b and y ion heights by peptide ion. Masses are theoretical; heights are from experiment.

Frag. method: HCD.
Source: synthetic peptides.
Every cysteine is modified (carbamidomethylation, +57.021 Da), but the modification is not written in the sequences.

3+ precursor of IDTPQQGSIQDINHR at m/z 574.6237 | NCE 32
175.119/12 <y1>
229.118/59 <b2>
270.156/4 <y4^2>
312.178/9 <y2>
327.670/3 <y5^2>
330.166/12 <b3>
391.699/6 <y6^2>
426.221/24 <y3>
427.219/5 <b4>
448.241/5 <y7^2>
491.757/3 <y8^2>
520.268/13 <y9^2>
539.305/23 <y4>
555.277/1 <b5>
584.297/12 <y10^2>
648.326/9 <y11^2>
654.332/38 <y5>
683.336/1 <b6>
696.853/100 <y12^2>
740.357/1 <b7>
747.376/29 <y13^2>
782.390/36 <y6>
804.890/12 <y14^2>
827.389/2 <b8>
895.474/9 <y7>
982.506/7 <y8>
1039.528/25 <y9>
1167.587/18 <y10>
1295.645/3 <y11>
1296.643/2 <b12>

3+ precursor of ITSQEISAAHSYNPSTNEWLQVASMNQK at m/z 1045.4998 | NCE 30
147.113/6 <y1>
215.139/25 <b2>
275.171/7 <y2>
389.214/24 <y3>
520.255/18 <y4>
559.272/24 <b5>
607.287/65 <y5>
672.356/5 <b6>
678.324/100 <y6>
701.833/5 <b13^2>
777.392/63 <y7>
844.400/6 <b16^2>
866.920/24 <y15^2>
905.451/70 <y8>
965.943/25 <b18^2>
1018.535/67 <y9>
1038.521/9 <b10>
1058.982/7 <b19^2>
1117.518/7 <y19^2>
1204.614/34 <y10>
1232.072/8 <y22^2>
1288.614/32 <y23^2>
1288.617/32 <b12>
1333.657/7 <y11>
1402.660/43 <b13>
1447.700/7 <y12>
1460.680/8 <y26^2>

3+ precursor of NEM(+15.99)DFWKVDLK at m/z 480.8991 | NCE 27
147.113/22 <y1>
237.650/1 <y4^2>
244.093/8 <b2>
260.197/100 <y2>
301.697/4 <y5^2>
375.224/15 <y3>
391.128/2 <b3>
394.737/7 <y6^2>
468.271/12 <y7^2>
474.292/23 <y4>
484.203/1 <b7^2>
506.155/2 <b4>
525.785/20 <y8^2>
591.250/4 <b9^2>
599.302/36 <y9^2>
602.387/12 <y5>
653.224/3 <b5>
663.824/19 <y10^2>
788.466/9 <y6>
839.303/2 <b6>
935.535/4 <y7>
1181.493/1 <b9>

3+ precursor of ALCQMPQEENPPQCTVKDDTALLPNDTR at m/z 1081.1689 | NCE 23
175.119/1 <y1>
185.128/3 <b2>
276.167/15 <y2>
345.159/11 <b3>
391.194/1 <y3>
473.218/15 <b4>
602.289/28 <y5>
604.258/31 <b5>
679.849/3 <y12^2>
701.311/1 <b6>
715.373/9 <y6>
729.383/1 <y13^2>
779.907/2 <y14^2>
828.457/3 <y7>
829.370/2 <b7>
859.923/3 <y15^2>
899.495/4 <y8>
923.952/1 <y16^2>
958.412/3 <b8>
972.478/6 <y17^2>
1000.542/6 <y9>
1021.005/53 <y18^2>
1078.026/11 <y19^2>
1087.455/4 <b9>
1115.569/2 <y10>
1121.482/1 <b19^2>
1142.547/8 <y20^2>
1172.006/1 <b20^2>
1201.498/8 <b10>
1207.069/5 <y21^2>
1230.596/3 <y11>
1264.067/2 <b22^2>
1271.098/2 <y22^2>
1298.550/1 <b11>
1319.624/100 <y23^2>
1320.609/100 <b23^2>
1358.691/1 <y12>
1385.145/13 <y24^2>
1449.174/4 <y25^2>
1483.670/1 <b26^2>
1523.662/1 <b13>
1529.189/2 <y26^2>
1558.807/1 <y14>

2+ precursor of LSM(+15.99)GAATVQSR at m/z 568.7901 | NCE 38
175.119/12 <y1>
201.123/8 <b2>
262.151/10 <y2>
348.159/2 <b3>
390.210/17 <y3>
405.180/2 <b4>
468.732/4 <y9^2>
489.278/18 <y4>
512.248/2 <y10^2>
590.326/37 <y5>
661.363/68 <y6>
732.400/25 <y7>
789.421/100 <y8>
936.457/7 <y9>
1023.489/5 <y10>

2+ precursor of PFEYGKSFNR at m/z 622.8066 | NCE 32
175.119/11 <y1>
245.128/75 <b2>
289.162/4 <y2>
326.182/2 <y5^2>
354.693/4 <y6^2>
374.171/66 <b3>
436.225/30 <y7^2>
436.230/30 <y3>
500.746/19 <y8^2>
523.262/40 <y4>
537.234/10 <b4>
574.280/58 <y9^2>
594.256/2 <b5>
651.357/19 <y5>
708.379/86 <y6>
722.351/3 <b6>
809.383/1 <b7>
871.442/100 <y7>
1000.485/99 <y8>
1070.494/1 <b9>
1147.553/39 <y9>

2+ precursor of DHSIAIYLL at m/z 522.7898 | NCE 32
132.102/31 <y1>
245.186/41 <y2>
340.125/10 <b3>
453.209/12 <b4>
524.246/61 <b5>
637.330/100 <b6>
800.394/49 <b7>

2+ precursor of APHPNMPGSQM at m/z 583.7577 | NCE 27
150.058/51 <y1>
169.097/13 <b2>
278.117/18 <y2>
306.156/22 <b3>
401.687/11 <b8^2>
445.203/25 <b9^2>
509.232/16 <b10^2>
517.252/9 <b5>
519.223/56 <y5>
648.292/100 <b6>
745.345/11 <b7>
802.366/43 <b8>
889.398/44 <b9>
1017.457/45 <b10>

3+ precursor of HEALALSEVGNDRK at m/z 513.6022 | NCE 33
147.113/34 <y1>
226.119/9 <b4^2>
267.109/23 <b2>
303.214/19 <y2>
344.690/23 <y6^2>
426.217/9 <b8^2>
451.230/17 <b4>
452.728/13 <y8^2>
504.261/17 <b10^2>
522.267/75 <b5>
532.284/12 <y4>
561.283/20 <b11^2>
589.305/100 <y5>
635.351/34 <b6>
688.374/59 <y6>
701.370/13 <y13^2>
722.383/17 <b7>
817.416/38 <y7>
851.426/32 <b8>
904.448/26 <y8>

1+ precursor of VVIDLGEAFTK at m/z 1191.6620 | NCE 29
199.144/17 <b2>
248.160/10 <y2>
395.229/20 <y3>
427.255/39 <b4>
466.266/80 <y4>
540.339/17 <b5>
595.309/25 <y5>
597.361/13 <b6>
652.330/62 <y6>
726.403/33 <b7>
765.414/100 <y7>
797.440/65 <b8>
880.441/43 <y8>
944.509/34 <b9>
993.525/35 <y9>
1045.556/15 <b10>